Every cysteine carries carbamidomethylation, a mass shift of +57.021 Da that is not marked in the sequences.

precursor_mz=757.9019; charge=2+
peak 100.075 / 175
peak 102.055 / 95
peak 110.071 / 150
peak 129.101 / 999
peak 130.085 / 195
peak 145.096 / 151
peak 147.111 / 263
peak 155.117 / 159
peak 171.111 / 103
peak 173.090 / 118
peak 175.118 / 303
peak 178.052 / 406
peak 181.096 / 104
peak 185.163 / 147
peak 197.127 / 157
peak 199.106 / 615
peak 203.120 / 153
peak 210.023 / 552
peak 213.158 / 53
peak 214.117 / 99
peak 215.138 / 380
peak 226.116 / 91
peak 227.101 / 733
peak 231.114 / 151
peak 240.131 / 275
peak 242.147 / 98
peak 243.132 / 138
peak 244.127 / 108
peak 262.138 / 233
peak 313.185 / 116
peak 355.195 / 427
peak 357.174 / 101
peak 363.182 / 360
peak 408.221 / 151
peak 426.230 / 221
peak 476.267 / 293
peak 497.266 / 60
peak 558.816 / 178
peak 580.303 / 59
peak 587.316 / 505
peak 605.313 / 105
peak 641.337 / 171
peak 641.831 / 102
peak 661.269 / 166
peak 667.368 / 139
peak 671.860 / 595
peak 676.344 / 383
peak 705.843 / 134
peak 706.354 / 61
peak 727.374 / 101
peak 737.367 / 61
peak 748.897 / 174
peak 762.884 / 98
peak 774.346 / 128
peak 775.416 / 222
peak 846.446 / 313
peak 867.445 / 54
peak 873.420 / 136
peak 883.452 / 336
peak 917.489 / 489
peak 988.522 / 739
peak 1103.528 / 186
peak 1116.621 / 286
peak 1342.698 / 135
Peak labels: 102.055 (imm. E), 129.101 (y1-H2O), 130.085 (y1-NH3), 145.096 (a2), 147.111 (y1), 173.090 (b2), 214.117 (int AAA), 242.147 (a3), 244.127 (y2-H2O), 262.138 (y2), 313.185 (int AAAV), 355.195 (int PEK), 363.182 (y3), 426.230 (int PEKA), 476.267 (y4), 497.266 (int PEKAA), 558.816 (y11^2), 580.303 (b6-H2O), 605.313 (y5), 671.860 (y13^2), 676.344 (y6), 748.897 (precursor-H2O^2), 775.416 (y7), 846.446 (y8), 917.489 (y9), 988.522 (y10), 1116.621 (y11), 1342.698 (y13)
Proposed peptides:
1) ATPEKAAAVAELTDK, probability 99%
Chemical formula: C65H111N17O24
Theoretical neutral mass: 1513.7988 Da
Mass error: -6.3 ppm
Share of listed intensity explained: 50%
Organism: Streptomyces coelicolor

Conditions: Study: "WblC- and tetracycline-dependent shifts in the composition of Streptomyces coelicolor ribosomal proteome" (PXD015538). This one is from Streptomyces coelicolor A3(2). The sample: strain: A3(2); material: 70S ribosome fraction; genotype: wild type; treatment: untreated. Protein digestion was performed with trypsin. Instrument: Q Exactive; fragmentation: HCD.